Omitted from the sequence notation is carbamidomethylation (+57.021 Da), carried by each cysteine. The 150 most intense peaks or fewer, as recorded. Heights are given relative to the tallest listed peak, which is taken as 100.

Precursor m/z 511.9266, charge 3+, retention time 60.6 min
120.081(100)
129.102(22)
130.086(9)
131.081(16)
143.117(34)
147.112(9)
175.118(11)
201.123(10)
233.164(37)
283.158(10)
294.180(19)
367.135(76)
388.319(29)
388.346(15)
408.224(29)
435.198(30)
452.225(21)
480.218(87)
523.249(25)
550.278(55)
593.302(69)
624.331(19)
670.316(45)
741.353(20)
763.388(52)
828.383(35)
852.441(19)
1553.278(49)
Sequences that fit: {"GGHDIILSAFDNFK": "99%"}
Protein match: Formin like 1 (FMNL1, F1MGX4) | Protein positions: 287-300 | Species: Bos taurus | Observed mass: 1532.758 Da
Ion assignments:
- 120.081: imm F
- 480.218: b5
- 367.135: b4
- 593.302: b6
- 670.316: y5
- 828.383: y7
- 408.224: y3
- 523.249: y4
- 129.102: y1-H2O
- 452.225: a5
- 741.353: y6
- 294.180: y2
- 201.123: int LS
- 147.112: y1
- 130.086: y1-NH3

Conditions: Sample organism: Bos taurus. Recorded for this sample: strain: TBL20 (BL20 infected with Theileria annulata Hissar); material: extracellular vesicles from culture supernatant; treatment: Theileria annulata infection; time: 12 hours conditioning; medium: RPMI with 20% EV-depleted fetal calf serum; extract: ultracentrifugation EV pellet, tryptic digest. Enzyme: trypsin. Tandem mass spectra were obtained on Q Exactive.